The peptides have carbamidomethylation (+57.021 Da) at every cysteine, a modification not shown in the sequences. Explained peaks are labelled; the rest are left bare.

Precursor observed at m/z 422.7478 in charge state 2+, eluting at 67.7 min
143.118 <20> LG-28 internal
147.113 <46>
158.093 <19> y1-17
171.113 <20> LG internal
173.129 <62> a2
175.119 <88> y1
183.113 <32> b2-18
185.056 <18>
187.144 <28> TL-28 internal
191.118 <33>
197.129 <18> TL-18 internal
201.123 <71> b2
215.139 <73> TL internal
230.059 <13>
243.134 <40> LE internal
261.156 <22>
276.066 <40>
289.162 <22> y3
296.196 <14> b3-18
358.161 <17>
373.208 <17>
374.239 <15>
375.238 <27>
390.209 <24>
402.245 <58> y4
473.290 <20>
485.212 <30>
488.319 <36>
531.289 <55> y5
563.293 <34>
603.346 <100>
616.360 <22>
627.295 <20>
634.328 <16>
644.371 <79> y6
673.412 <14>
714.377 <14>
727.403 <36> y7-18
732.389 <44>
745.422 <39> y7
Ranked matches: {"VTLELGGR": "99%"}
Molecular formula: C36H65N11O12
Error: -0.4 ppm
Explained intensity: 56%
Bonds covered: 6 of 7
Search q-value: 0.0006
Protein match: Retinaldehyde dehydrogenase 3 (Aldh1a3, Q8K4D8)
Protein positions: 277-284
Species: Rattus norvegicus
Neutral mass: 843.481 Da
Order not fixed by the main ion series: none

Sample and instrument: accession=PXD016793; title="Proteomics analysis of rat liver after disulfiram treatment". Sampled organism(s): Rattus norvegicus. Recorded for this sample: strain: Sprague-Dawley; material: liver; treatment: none (standard diet alone); dose: 0 mg/kg body weight; medium: standard diet; time: 12 weeks. The proteins were cleaved with trypsin. Spectra were acquired by HCD fragmentation; the instrument was Q Exactive.